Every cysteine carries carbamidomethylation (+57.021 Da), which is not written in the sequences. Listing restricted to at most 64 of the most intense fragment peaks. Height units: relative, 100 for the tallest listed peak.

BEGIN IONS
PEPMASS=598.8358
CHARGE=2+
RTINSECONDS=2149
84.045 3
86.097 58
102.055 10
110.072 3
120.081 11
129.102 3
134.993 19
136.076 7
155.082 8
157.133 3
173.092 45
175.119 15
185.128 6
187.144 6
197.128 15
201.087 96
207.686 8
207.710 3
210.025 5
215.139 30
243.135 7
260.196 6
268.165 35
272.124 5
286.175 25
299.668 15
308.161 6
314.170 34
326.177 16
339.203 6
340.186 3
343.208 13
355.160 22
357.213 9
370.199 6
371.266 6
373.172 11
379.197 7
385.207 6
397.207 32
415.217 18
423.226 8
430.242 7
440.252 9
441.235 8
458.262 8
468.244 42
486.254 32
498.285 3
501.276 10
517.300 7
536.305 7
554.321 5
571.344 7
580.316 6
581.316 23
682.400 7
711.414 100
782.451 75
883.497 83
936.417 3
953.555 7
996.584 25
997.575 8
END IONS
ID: AELTALPASPAR
Confidence in the match: 99%
Other possibilities: none in contention
PTMs: none
Monoisotopic mass: 1195.6561 Da
Error: +0.8 ppm
Intensity explained: 72%
Bonds covered: 9 of 11
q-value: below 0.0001
Protein match: Trans-hexaprenyltranstransferase (RAM_02755, A0A9R0U5Z7)
Order taken from the database: A1-E2, P10-A11
Matched peaks: imm E-H2O 84.045, imm L/I 86.097, imm E 102.055, AL-CO internal 157.133, a2 173.092, y1 175.119, AL internal 185.128, LT-CO internal 187.144, LT-H2O internal 197.128, b2 201.087, LT internal 215.139, EL internal 243.135, a3 286.175, y6^2 299.668, b3 314.170, y3 343.208, b4-H2O 397.207, b4 415.217, y4 430.242, a5 458.262, b5-H2O 468.244, b5 486.254, y5 501.276, y6-H2O 580.316, y7 711.414, y8 782.451, y9 883.497, y10 996.584

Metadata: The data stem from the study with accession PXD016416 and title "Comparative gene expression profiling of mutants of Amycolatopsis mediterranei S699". Sample source (organism): Amycolatopsis mediterranei S699. Sample details: material: cells. Proteins were cut into peptides with trypsin. MS instrument: Q Exactive.